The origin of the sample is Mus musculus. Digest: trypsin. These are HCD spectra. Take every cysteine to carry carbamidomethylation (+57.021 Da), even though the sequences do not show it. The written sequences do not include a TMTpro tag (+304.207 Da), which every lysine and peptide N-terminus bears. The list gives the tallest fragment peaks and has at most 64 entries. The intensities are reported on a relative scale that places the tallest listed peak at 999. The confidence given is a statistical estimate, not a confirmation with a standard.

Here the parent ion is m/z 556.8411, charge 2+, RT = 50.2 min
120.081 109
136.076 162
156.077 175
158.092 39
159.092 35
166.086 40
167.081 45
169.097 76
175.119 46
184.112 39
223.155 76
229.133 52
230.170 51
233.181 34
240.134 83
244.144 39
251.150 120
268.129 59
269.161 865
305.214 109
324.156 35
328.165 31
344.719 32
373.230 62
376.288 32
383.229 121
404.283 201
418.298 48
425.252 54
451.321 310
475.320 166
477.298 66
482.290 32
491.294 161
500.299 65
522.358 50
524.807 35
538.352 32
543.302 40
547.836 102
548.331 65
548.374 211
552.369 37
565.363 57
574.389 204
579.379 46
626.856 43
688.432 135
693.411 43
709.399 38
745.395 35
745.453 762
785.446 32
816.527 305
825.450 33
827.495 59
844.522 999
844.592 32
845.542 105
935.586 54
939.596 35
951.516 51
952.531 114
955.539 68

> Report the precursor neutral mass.
The neutral mass is 1111.668 Da, from (m/z − 1.00728) × 2.

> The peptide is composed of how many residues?
It contains 8 residues.

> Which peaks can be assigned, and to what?
269.161 = y2 +HL | 425.252 = y4 +GV | 709.399 = y7 +AVN | 404.283 = b1 +V | 475.320 = b2 +A | 574.389 = b3 +V | 688.432 = b4 +N | 745.453 = b5 +G | 844.522 = b6 +V | 491.294 = b7^2+ +H | 251.150 = y2-18 | 827.495 = b6-17 | 482.290 = b7-18^2+ | 376.288 = a1 | 816.527 = a6 | 547.836 = prec-18^2+ | 548.331 = prec-17^2+ | 305.214 = intact tag

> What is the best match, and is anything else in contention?
VAVNGVHL
Match probability: 99%
Could also be: none found

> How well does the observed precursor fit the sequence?
Computed m/z 556.8410, giving +0.2 ppm error.

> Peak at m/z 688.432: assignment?
That peak, m/z 688.432, is b4: the first 4 residues (VAVN), charge 1+.

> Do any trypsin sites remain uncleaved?
It has none.